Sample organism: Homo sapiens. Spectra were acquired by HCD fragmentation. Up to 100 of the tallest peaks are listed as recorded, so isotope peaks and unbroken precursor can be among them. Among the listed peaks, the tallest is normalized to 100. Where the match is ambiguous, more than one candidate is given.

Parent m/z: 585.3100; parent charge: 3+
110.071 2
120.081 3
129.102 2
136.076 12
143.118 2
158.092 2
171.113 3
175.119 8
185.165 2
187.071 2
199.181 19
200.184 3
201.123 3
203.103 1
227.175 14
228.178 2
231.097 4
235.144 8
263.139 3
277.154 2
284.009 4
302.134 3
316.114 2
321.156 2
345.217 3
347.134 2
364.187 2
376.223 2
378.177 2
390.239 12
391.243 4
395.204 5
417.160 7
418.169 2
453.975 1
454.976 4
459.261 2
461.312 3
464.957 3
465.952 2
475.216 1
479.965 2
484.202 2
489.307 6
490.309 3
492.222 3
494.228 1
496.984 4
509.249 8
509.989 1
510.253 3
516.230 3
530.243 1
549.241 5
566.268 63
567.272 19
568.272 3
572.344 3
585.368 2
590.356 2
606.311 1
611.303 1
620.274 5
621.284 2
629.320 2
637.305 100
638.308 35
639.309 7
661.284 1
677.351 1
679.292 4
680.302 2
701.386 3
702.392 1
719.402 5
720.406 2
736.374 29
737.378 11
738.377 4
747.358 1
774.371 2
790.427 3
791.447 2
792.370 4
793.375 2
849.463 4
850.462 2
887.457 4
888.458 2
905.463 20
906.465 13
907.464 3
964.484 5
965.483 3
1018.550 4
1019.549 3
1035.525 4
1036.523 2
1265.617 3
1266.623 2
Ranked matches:
* ILYVTEADLVAGNGYR (prob. 99%)
Precursor mass error: +2.0 ppm
Matched intensity: 87%
Cleavages seen: 13 of 15
Taxon: Homo sapiens
Precursor neutral mass: 1752.908 Da
Identified fragments:
637.305: y6
566.268: y5
638.308: y6 13C
736.374: y7
905.463: b8
567.272: y5 13C
199.181: a2
227.175: b2
906.465: b8 13C
136.076: immonium Y
390.239: b3
737.378: y7 13C
509.249: y4
235.144: internal YV-28
175.119: y1
639.309: y6 13C2
417.160: internal TEAD
489.307: b4
395.204: y3
964.484: y9
549.241: y5-17
620.274: y6-17
719.402: b6
1018.550: b9
849.463: y8
1035.525: y10
391.243: b3 13C
231.097: internal TE
738.377: y7 13C2
887.457: b8-18
965.483: y9 13C
568.272: y5 13C2
201.123: internal VT
302.134: internal TEA
907.464: b8 13C2
461.312: a4
492.222: y4-17
263.139: internal YV
171.113: internal VA
200.184: a2 13C
790.427: b7
1019.549: b9 13C
701.386: b6-18
1265.617: y12
572.344: b5-18
510.253: y4 13C
490.309: b4 13C
187.071: internal AD
277.154: internal LY
143.118: internal VA-28
316.114: internal EAD
590.356: b5
850.462: y8 13C
1266.623: y12 13C
1036.523: y10 13C
228.178: b2 13C
888.458: b8-18 13C
376.223: internal LYV
720.406: b6 13C
378.177: y3-17
158.092: y1-17
364.187: internal YVT
321.156: y2-17
203.103: internal TE-28
702.392: b6-18 13C